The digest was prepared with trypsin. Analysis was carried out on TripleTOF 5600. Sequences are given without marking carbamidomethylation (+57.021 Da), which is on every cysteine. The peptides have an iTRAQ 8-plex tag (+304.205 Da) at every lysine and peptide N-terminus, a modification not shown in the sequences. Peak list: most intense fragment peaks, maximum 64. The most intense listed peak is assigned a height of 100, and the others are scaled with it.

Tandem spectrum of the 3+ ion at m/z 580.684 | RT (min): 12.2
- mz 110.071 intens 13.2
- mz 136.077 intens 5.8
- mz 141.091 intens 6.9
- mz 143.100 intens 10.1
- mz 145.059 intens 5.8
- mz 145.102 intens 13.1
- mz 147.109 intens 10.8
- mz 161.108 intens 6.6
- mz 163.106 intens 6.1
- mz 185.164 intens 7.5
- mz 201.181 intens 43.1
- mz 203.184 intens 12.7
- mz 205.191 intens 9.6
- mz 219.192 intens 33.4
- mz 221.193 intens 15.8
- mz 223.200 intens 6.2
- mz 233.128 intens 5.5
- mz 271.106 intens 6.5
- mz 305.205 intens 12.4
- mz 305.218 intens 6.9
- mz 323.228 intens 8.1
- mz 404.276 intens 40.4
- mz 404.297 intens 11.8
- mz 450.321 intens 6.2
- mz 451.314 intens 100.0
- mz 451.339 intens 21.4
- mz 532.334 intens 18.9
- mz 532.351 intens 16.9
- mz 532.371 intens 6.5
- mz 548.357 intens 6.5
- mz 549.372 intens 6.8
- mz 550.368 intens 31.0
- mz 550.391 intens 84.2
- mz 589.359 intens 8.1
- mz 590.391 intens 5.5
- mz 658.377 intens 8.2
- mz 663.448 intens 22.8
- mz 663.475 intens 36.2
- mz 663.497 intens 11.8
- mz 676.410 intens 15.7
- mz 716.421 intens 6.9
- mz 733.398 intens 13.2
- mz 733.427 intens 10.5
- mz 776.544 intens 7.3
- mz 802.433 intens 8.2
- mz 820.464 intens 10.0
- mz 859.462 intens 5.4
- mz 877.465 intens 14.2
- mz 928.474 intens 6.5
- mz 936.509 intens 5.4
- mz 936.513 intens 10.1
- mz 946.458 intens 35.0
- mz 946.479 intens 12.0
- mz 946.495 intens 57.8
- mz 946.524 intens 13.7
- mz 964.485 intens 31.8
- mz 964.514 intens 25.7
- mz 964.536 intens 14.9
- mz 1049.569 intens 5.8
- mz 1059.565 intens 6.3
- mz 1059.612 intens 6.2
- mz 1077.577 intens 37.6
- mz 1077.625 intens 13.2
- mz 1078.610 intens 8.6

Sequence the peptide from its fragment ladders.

The precursor ion (m/z 580.684, charge 3+) has a neutral mass of 1739.030 Da.

From a start of water plus a proton (19.018), the y ions read from the C-terminal end:
y1 451.314: +432.296 = K(+304.21)
y2 550.391: +99.077 = V
y3 663.475: +113.084 = L/I
y4 776.544: +113.069 = L/I
Mass difference, last y ion to MH+: 963.49 = an open gap

b ladder (N-terminus first), start = proton (1.007):
b1 404.276: +403.269 = V with the terminal +304.21
b2 532.334: +128.058 = Q
b3 589.359: +57.025 = G
b5 733.427: +144.068 = tentatively G + S, order unknown
b7 877.465: +144.038 = tentatively G + S, order unknown
b8 964.514: +87.049 = S

That gives VQG[gap 144.068][gap 144.038]SLLVK; these steps do not settle the rest. Any L could be I.

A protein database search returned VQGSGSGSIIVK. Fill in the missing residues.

The gap of 144.068 is SG, calculated 144.053.
The gap of 144.038 is SG, calculated 144.053.
Peptide mass: 1739.040 Da (calculated).

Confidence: near certain
Matched peaks: 145.059 -> int GS, 404.276 -> b1, 451.314 -> y1, 532.334 -> b2, 532.371 -> y2-18, 550.391 -> y2, 589.359 -> b3, 658.377 -> b4-18, 663.475 -> y3, 733.427 -> b5, 776.544 -> y4, 802.433 -> b6-18, 859.462 -> b7-18, 877.465 -> b7, 946.495 -> b8-18, 964.514 -> b8, 1059.565 -> b9-18, 1077.577 -> b9